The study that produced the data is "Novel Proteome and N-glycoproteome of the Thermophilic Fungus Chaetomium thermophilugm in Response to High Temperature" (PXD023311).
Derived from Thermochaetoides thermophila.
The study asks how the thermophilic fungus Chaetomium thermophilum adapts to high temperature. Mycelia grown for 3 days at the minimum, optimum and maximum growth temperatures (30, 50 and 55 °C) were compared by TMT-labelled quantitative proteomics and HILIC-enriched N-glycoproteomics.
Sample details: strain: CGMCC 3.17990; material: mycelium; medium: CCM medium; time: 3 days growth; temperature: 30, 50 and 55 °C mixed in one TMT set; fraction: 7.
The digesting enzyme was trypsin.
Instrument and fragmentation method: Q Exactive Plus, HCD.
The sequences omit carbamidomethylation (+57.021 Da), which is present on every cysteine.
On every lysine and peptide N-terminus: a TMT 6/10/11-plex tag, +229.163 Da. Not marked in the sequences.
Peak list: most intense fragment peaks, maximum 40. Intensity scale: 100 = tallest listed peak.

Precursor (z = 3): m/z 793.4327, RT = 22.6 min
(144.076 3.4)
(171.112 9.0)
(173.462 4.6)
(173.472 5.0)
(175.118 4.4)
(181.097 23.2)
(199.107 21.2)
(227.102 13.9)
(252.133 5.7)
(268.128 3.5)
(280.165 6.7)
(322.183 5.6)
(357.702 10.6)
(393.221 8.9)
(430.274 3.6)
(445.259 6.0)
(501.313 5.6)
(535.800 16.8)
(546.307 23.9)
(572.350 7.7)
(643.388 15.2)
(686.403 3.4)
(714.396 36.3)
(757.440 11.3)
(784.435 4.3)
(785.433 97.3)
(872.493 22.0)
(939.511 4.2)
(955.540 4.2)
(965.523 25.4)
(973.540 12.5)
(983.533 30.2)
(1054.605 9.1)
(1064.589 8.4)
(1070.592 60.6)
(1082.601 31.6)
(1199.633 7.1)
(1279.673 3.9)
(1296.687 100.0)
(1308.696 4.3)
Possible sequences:
  SQTPAAPTVPEPTSAAAAAAALR - 0.99
Modified residues: only the fixed ones
Precursor error: -1.7 ppm
Share of listed intensity explained: 90%
Backbone bonds with an ion: 15 of 22
Protein: Uncharacterized protein (CTHT_0001800, G0RZ59)
Species: Chaetomium thermophilum
Observed mass: 2377.276 Da
What each peak is: y(1) = 175.118 | y(4) = 430.274 | y(5) = 501.313 | y(6) = 572.350 | y(7) = 643.388 | y(10) = 872.493 | y(11) = 973.540 | y(12) = 1070.592 | y(12) 2+ = 535.800 | y(13) = 1199.633 | y(14) = 1296.687 | b(2) = 445.259 | b(3) = 546.307 | b(5) = 714.396 | b(6) = 785.433 | b(8) = 983.533 | b(9) = 1082.601 | b(11) = 1308.696 | b(8)-H2O = 965.523 | b(9)-H2O = 1064.589 | a(5) = 686.403 | a(6) = 757.440 | a(8) = 955.540 | a(9) = 1054.605 | int(TP-CO) = 171.112 | int(TP-H2O) = 181.097 | int(TP) = 199.107 | int(PE) = 227.102